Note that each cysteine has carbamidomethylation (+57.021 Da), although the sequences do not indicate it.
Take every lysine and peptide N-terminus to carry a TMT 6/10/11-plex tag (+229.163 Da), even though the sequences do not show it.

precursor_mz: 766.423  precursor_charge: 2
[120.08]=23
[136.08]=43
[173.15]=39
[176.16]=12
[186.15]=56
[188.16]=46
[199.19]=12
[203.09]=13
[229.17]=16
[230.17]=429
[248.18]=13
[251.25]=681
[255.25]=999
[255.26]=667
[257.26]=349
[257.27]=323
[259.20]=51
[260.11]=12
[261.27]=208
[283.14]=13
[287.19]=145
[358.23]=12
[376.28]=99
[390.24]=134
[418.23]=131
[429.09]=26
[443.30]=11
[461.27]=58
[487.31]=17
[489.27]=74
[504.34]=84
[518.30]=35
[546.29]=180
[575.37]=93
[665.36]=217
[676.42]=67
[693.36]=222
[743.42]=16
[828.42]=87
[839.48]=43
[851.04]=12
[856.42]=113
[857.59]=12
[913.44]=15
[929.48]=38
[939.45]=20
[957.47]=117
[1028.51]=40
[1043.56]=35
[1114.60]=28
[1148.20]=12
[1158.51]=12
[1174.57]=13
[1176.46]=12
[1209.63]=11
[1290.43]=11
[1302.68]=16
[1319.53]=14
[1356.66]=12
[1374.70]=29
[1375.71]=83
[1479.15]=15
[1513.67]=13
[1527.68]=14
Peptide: GMAGFYTAQK
Certainty: 0.99
Molecular formula: C64[13C]8H112N14[15N]2O18S | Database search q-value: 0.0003 | Protein: Isovaleryl-CoA dehydrogenase, mitochondrial (A0A3Q2E138) | Location: 232-241 | Observed mass: 1530.831 Da
Ions assigned:
mz,ion
230.17,tag ion
693.36,b5
665.36,a5
546.29,b4
287.19,b1
390.24,a2
418.23,b2
957.47,b7
856.42,b6
376.28,y1
575.37,y3
828.42,a6
504.34,y2
489.27,b3
676.42,y4
461.27,a3
259.20,a1
136.08,Y immonium
839.48,y5
1028.51,b8
929.48,a7
518.30,a4
1043.56,y7
1114.60,y8
120.08,F immonium
939.45,b7-H2O
487.31,y2-NH3
260.11,internal-MAG

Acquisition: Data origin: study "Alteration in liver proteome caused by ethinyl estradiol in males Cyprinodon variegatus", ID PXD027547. The sample comes from Cyprinodon variegatus. Experimental condition: run type: fraction series; material: liver; sex: male; TMT mix: 5 ethinyl estradiol 100 ng/L pools and 5 solvent control (DMSO) pools; time: 7 days exposure. Cleavage enzyme: trypsin. For these measurements the instrument was LTQ Orbitrap Elite.